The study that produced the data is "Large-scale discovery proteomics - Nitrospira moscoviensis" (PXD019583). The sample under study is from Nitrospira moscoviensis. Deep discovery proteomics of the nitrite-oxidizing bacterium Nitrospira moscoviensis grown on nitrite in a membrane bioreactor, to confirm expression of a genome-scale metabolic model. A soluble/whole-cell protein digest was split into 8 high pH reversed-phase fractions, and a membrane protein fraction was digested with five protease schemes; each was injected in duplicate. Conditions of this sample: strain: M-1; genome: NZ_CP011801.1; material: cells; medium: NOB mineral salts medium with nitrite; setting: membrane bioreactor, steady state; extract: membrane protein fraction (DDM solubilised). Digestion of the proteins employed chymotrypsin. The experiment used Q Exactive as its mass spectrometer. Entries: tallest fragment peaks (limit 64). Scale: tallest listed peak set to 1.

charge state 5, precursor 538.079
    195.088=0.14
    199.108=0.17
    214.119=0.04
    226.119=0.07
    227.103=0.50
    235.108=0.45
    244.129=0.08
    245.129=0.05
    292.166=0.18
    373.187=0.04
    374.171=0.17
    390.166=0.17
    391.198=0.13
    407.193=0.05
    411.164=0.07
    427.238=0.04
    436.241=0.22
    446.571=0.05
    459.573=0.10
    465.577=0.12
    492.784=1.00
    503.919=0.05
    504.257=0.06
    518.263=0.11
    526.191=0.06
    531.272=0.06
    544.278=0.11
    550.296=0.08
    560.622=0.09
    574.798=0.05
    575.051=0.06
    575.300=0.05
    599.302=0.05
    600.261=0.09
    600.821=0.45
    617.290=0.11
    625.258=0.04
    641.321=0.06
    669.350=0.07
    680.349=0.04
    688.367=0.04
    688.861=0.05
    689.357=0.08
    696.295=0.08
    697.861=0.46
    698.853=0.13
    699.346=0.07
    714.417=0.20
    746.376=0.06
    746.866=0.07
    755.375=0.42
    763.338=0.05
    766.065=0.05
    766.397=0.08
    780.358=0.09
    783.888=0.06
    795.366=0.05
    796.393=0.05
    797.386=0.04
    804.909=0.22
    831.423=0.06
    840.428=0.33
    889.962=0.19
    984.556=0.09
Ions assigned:
m/z 195.088: GH internal
m/z 226.119: b2-H2O
m/z 227.103: b2-NH3
m/z 244.129: b2
m/z 245.129: FP internal
m/z 292.166: YK internal
m/z 373.187: b3-H2O
m/z 374.171: b3-NH3
m/z 390.166: PEY internal
m/z 391.198: b3
m/z 411.164: DGHT internal
m/z 446.571: y11+++
m/z 465.577: y12+++
m/z 492.784: y8++
m/z 503.919: y13+++
m/z 504.257: y13+++ iso1
m/z 518.263: PEYK internal
m/z 531.272: b9-NH3++
m/z 550.296: y9++
m/z 560.622: y15+++
m/z 600.261: b5-NH3
m/z 600.821: y10++
m/z 617.290: b5
m/z 669.350: y11++
m/z 688.367: PEYKVA internal
m/z 688.861: y12-H2O++
m/z 689.357: y12-H2O++ iso1
m/z 697.861: y12++
m/z 714.417: y6
m/z 746.376: y13-H2O++
m/z 746.866: y13-NH3++
m/z 755.375: y13++
m/z 763.338: b6-NH3
m/z 766.065: y20+++
m/z 766.397: y20+++ iso1
m/z 780.358: b6
m/z 796.393: y14-NH3++
m/z 804.909: y14++
m/z 831.423: y15-H2O++
m/z 840.428: y15++
m/z 889.962: y16++
m/z 984.556: y8
Top hit: KDFPEYKVAVDGHTDNRPIRSEL (firm)
Elemental formula: C118H184N34O38; Monoisotopic mass: 2685.3511 Da; Intensity explained: 76%; Backbone bonds with an ion: 14 of 22; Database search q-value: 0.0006; Protein match: Putative Outer membrane protein, OmpA/MotB family (NITMOv2_0198, A0A0K2G6R5); Protein positions: 331-353; Species: Nitrospira moscoviensis; Observed mass: 2685.359 Da